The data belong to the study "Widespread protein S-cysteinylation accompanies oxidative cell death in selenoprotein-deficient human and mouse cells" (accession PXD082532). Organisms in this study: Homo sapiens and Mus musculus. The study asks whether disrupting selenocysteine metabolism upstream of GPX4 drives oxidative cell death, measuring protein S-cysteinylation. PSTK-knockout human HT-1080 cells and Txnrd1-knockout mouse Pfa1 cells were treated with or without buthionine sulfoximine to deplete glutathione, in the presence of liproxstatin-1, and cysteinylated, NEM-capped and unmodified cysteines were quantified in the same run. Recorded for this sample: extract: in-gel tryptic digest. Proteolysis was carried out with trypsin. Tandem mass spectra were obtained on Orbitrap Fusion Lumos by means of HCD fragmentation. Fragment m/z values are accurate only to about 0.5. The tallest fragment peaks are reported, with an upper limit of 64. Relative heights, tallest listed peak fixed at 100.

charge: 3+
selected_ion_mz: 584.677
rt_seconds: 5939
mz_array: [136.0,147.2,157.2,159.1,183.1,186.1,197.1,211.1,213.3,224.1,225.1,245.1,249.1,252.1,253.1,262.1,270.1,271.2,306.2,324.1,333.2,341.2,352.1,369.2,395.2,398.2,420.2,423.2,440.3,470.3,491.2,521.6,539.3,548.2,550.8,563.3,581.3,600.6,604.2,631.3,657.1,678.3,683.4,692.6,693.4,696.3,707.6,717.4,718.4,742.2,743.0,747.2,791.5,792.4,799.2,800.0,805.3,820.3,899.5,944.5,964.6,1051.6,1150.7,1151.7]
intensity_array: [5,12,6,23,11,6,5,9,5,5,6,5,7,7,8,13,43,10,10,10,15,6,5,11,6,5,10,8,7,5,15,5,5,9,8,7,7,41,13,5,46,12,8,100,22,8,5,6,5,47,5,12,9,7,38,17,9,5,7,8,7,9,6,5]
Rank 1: (+42.01)-LNVAIVRPSIVGASWK (favoured)
Assignments:
y1: 147.2
y2: 333.2
y3: 420.2
y4: 491.2
y5: 548.2
y6^2: 324.1
y9: 944.5
y10^2: 550.8
y11^2: 600.6
y12^2: 657.1
y13^2: 692.6
y14^2: 742.2
y15^2: 799.2
b2: 270.1
b3: 369.2
b4: 440.3
y13-H2O^2: 683.4
b2-H2O: 252.1
b2-NH3: 253.1
b3-NH3: 352.1
b4-NH3: 423.2
b7-NH3: 791.5
a3: 341.2
imm(W): 159.1